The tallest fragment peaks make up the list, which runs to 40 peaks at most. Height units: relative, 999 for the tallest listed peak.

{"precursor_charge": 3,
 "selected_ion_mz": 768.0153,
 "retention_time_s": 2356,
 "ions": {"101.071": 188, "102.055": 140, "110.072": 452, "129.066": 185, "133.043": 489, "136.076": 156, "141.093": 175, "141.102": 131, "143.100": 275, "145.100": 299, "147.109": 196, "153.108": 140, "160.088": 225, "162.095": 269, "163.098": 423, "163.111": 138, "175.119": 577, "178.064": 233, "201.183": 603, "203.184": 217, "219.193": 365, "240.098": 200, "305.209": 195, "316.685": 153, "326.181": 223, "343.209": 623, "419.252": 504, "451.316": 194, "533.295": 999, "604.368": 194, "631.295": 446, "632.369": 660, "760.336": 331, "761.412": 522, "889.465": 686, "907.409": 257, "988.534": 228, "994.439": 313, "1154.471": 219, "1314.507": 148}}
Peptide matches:
- (itraq8)-NNVEQVC(cam)C(cam)SFEC(cam)QPAR, probability 0.99
Mods: an iTRAQ 8-plex tag on the N-terminus, carbamidomethylation on C7, carbamidomethylation on C8 and carbamidomethylation on C12 | Calculated mass: 2301.0243 Da | Error: -0.1 ppm | Measured neutral mass: 2301.024 Da | Order taken from the database: C12-Q13, P14-A15
Identified fragments: imm Q = 101.071, imm E = 102.055, imm C(cam) = 133.043, y1 = 175.119, y3-NH3 = 326.181, y3 = 343.209, b1 = 419.252, b2 = 533.295, a3 = 604.368, y5 = 631.295, b3 = 632.369, y6 = 760.336, b4 = 761.412, b5 = 889.465, y7 = 907.409, b6 = 988.534, y8 = 994.439, y9 = 1154.471, y10 = 1314.507

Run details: Organism: Homo sapiens. Recorded for this sample: material: uterosacral ligament connective tissue. The digestion used trypsin. Instrument | Q Exactive.